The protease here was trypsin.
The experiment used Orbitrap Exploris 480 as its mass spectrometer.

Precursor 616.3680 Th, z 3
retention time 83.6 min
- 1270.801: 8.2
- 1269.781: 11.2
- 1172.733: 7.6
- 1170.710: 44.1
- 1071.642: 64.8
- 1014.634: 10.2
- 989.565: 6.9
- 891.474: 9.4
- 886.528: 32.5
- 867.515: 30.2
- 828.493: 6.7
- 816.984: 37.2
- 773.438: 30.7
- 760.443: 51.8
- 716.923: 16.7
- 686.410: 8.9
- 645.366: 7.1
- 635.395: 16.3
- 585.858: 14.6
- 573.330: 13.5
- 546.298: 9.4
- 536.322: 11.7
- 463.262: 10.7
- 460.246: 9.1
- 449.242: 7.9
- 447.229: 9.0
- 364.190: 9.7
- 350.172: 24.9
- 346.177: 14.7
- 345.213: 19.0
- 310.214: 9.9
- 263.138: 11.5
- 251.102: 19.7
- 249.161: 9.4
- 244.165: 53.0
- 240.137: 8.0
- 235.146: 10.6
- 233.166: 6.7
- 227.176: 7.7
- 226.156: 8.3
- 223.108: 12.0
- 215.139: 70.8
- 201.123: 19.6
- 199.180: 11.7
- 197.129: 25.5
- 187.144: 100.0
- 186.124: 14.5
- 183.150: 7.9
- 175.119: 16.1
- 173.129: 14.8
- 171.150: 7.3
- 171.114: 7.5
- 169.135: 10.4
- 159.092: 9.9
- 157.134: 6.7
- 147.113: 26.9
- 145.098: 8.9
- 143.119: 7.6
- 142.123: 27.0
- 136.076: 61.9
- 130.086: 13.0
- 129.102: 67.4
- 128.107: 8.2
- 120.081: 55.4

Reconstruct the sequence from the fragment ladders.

Converting the precursor at m/z 616.3680 (3+) to neutral mass gives 1846.082 Da.

Reading from the C-terminal end, the y series starts at water plus a proton (19.018):
y1 147.113: +128.095 = K
y2 244.165: +97.052 = P
y3 345.213: +101.048 = T
y4 460.246: +115.033 = D
y5 573.330: +113.084 = L/I
y6 686.410: +113.080 = L/I
y7 773.438: +87.028 = S
y8 886.528: +113.090 = L/I
y9 1014.634: +128.106 = K
y10 1071.642: +57.008 = G
y11 1170.710: +99.068 = V
y12 1269.781: +99.071 = V
Mass difference, last y ion to MH+: 577.31 = unidentified residues

These steps get as far as (577.31 Da)VVGKLSLLDTPK, leaving the gaps open. Each L may be isoleucine.

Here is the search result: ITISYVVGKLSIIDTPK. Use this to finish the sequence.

- ITISY: calculated 577.311, observed 577.31
Whole peptide: calculated 1846.082 Da, measured 1846.082.

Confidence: secure
Assignments:
- 147.113: y1
- 244.165: y2
- 345.213: y3
- 460.246: y4
- 573.330: y5
- 686.410: y6
- 773.438: y7
- 886.528: y8
- 1014.634: y9
- 1071.642: y10
- 536.322: y10++
- 1170.710: y11
- 585.858: y11++
- 1269.781: y12
- 635.395: y12++
- 716.923: y13++
- 760.443: y14++
- 816.984: y15++
- 867.515: y16++
- 215.139: b2
- 129.102: y1-H2O
- 130.086: y1-NH3
- 226.156: y2-H2O
- 197.129: b2-H2O
- 310.214: b3-H2O
- 187.144: a2
- 173.129: int IS-CO
- 186.124: int GK
- 199.180: int II-CO
- 201.123: int IS
- 223.108: int SY-CO
- 227.176: int II
- 235.146: int YV-CO
- 251.102: int SY
- 263.138: int YV
- 346.177: int ISY-H2O
- 350.172: int SYV
- 364.190: int ISY
- 449.242: int SYVV
- 136.076: imm. Y